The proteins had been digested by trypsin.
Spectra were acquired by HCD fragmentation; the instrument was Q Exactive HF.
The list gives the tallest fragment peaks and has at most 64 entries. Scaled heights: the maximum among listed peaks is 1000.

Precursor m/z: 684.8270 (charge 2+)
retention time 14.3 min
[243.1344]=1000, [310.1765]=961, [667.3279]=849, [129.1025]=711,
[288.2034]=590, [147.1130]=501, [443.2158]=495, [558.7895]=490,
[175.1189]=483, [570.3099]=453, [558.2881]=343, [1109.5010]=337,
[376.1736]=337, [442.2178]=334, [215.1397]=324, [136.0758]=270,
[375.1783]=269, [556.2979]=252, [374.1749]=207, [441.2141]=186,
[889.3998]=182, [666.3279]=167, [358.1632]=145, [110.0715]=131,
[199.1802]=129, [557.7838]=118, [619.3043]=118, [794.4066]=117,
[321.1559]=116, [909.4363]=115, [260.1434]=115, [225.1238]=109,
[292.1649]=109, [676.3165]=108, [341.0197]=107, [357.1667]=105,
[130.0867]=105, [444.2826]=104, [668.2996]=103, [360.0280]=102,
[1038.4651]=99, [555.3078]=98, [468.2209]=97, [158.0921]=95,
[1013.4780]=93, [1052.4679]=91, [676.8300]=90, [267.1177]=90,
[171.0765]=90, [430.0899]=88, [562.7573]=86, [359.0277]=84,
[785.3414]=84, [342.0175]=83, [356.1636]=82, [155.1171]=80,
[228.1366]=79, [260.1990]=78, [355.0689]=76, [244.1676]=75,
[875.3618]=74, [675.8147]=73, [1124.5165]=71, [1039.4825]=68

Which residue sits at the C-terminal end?
Lysine (K)

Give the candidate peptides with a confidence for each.
MKAEDGENYAIK
Confidence in the match: 0.99

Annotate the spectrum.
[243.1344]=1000 unknown, [310.1765]=961 unknown, [667.3279]=849 unknown, [129.1025]=711 y1-H2O,
[288.2034]=590 unknown, [147.1130]=501 y1, [443.2158]=495 unknown, [558.7895]=490 unknown,
[175.1189]=483 unknown, [570.3099]=453 unknown, [558.2881]=343 unknown, [1109.5010]=337 y10,
[376.1736]=337 unknown, [442.2178]=334 b4-H2O, [215.1397]=324 unknown, [136.0758]=270 imm. Y,
[375.1783]=269 unknown, [556.2979]=252 unknown, [374.1749]=207 unknown, [441.2141]=186 unknown,
[889.3998]=182 unknown, [666.3279]=167 unknown, [358.1632]=145 unknown, [110.0715]=131 unknown,
[199.1802]=129 unknown, [557.7838]=118 unknown, [619.3043]=118 y11++, [794.4066]=117 y7,
[321.1559]=116 unknown, [909.4363]=115 y8, [260.1434]=115 b2, [225.1238]=109 unknown,
[292.1649]=109 unknown, [676.3165]=108 precursor-NH3++, [341.0197]=107 unknown, [357.1667]=105 unknown,
[130.0867]=105 y1-NH3, [444.2826]=104 unknown, [668.2996]=103 unknown, [360.0280]=102 unknown,
[1038.4651]=99 y9, [555.3078]=98 unknown, [468.2209]=97 unknown, [158.0921]=95 unknown,
[1013.4780]=93 unknown, [1052.4679]=91 unknown, [676.8300]=90 unknown, [267.1177]=90 unknown,
[171.0765]=90 unknown, [430.0899]=88 unknown, [562.7573]=86 unknown, [359.0277]=84 unknown,
[785.3414]=84 unknown, [342.0175]=83 unknown, [356.1636]=82 unknown, [155.1171]=80 unknown,
[228.1366]=79 unknown, [260.1990]=78 y2, [355.0689]=76 unknown, [244.1676]=75 unknown,
[875.3618]=74 b8, [675.8147]=73 precursor-H2O++, [1124.5165]=71 unknown, [1039.4825]=68 unknown

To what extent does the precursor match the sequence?
The deviation from the calculated m/z of 684.8268 is +0.2 ppm.

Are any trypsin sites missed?
Number missed: 1, directly after K2.

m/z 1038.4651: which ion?
The peak at m/z 1038.4651 comes from y9, that is, the last 9 residues (EDGENYAIK), charge 1+.

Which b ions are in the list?
b2 and b8.